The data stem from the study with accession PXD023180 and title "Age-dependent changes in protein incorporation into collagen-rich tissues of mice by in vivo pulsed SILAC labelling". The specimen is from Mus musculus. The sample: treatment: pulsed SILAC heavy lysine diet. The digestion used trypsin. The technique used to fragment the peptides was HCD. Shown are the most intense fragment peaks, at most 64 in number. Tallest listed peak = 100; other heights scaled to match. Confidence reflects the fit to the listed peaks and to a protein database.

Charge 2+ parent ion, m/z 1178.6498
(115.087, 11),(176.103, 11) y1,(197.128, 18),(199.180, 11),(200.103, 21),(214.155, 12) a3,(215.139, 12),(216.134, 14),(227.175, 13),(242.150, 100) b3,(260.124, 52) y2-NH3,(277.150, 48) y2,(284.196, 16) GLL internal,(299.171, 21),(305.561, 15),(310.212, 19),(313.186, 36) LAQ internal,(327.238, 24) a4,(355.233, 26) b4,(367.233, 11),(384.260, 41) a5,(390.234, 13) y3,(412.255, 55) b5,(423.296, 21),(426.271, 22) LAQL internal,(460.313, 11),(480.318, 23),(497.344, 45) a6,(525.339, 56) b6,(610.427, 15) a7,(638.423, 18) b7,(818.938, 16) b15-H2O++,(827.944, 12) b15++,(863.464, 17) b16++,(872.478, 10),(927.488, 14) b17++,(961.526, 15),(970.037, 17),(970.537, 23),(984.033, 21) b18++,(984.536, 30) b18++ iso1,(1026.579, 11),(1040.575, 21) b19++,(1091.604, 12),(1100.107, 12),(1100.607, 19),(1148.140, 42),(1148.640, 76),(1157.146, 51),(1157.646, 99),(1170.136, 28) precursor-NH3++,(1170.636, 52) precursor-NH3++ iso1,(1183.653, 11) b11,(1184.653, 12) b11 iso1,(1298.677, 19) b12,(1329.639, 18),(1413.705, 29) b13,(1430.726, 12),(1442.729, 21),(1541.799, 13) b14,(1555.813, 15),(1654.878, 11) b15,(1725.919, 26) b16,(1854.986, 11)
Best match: AGLLGLLEEMRDDKLAQLITR[+0.9840] [fairly confident, 90%]
Modifications: citrullination on R21 | Cleavages seen: 15 of 20 | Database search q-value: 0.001 | Measured neutral mass: 2355.285 Da | Residues whose order the peaks leave open: A1-L3, E8-R11